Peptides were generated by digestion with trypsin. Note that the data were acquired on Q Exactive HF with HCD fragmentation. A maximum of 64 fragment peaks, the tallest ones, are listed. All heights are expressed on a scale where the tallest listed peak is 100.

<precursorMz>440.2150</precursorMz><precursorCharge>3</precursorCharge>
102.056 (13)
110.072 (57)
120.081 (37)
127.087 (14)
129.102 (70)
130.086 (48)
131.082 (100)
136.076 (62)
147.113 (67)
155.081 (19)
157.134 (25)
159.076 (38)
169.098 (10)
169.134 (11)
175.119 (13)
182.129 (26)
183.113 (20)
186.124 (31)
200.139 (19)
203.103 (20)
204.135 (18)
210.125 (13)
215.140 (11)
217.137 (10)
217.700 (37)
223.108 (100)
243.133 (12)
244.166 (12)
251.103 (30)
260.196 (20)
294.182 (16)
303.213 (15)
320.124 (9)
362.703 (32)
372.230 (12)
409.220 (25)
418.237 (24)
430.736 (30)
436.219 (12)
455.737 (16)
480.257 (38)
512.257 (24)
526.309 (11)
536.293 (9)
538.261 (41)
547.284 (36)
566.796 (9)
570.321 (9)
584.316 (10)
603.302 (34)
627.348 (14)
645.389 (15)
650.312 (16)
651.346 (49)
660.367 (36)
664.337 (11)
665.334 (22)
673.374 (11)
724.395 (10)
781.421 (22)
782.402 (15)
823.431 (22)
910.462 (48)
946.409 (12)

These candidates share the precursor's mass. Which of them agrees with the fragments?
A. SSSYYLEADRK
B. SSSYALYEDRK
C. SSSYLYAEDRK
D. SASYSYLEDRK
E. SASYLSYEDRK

D. Matched b and y fragment ions: 3 for A, 5 for B, 5 for C, 9 for D and 7 for E.

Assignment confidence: 0.99
Labelled peaks:
102.056: E immonium
129.102: y1-H2O
130.086: y1-NH3
131.082: a2
136.076: Y immonium
147.113: y1
159.076: b2
303.213: y2
418.237: y3
455.737: y7²⁺
547.284: y4
660.367: y5
823.431: y6
910.462: y7